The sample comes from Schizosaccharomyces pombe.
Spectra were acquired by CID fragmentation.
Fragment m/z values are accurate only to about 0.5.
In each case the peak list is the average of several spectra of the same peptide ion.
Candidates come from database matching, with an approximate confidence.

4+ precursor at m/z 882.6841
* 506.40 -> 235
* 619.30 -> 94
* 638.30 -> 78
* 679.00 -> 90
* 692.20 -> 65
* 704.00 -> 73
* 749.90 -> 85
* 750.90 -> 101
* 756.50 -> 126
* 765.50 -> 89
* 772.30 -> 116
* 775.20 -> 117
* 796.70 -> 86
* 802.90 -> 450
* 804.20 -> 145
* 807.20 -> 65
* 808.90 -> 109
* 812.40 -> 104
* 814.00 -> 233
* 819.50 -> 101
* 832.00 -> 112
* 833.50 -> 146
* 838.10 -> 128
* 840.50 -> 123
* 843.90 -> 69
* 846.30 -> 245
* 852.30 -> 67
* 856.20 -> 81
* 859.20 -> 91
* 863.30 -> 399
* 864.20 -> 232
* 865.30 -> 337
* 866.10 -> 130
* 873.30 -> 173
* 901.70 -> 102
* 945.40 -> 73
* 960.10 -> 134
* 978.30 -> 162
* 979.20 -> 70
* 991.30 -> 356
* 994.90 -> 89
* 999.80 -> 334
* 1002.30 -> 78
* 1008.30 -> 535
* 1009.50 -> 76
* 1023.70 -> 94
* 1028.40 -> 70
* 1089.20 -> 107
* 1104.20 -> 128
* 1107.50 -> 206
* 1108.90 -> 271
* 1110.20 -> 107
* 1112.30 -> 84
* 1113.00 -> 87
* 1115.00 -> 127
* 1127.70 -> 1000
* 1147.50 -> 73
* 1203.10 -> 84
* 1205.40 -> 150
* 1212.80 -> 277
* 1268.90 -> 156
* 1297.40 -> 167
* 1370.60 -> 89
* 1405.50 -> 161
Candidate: AITDSGFEHPSEVQQVC[Carbamidomethyl]IPQSILGTDVLC[Carbamidomethyl]QAK, probability 99%
Modified residues: carbamidomethylation on C17 and carbamidomethylation on C29; Formula: C151H243N41O52S2; Monoisotopic mass: 3526.7072 Da; Explained intensity: 24%; Bond coverage: 11 of 31; Taxon: Schizosaccharomyces pombe
Ion assignments:
863.30: b16++
991.30: y9+ or b18-H2O++
999.80: b18++
1212.80: b22++
506.40: y4+
814.00: b15++
833.50: y7+
619.30: y5+
1370.60: b13+
765.50: y14++
1113.00: b20++
749.90: b14++
692.20: b7+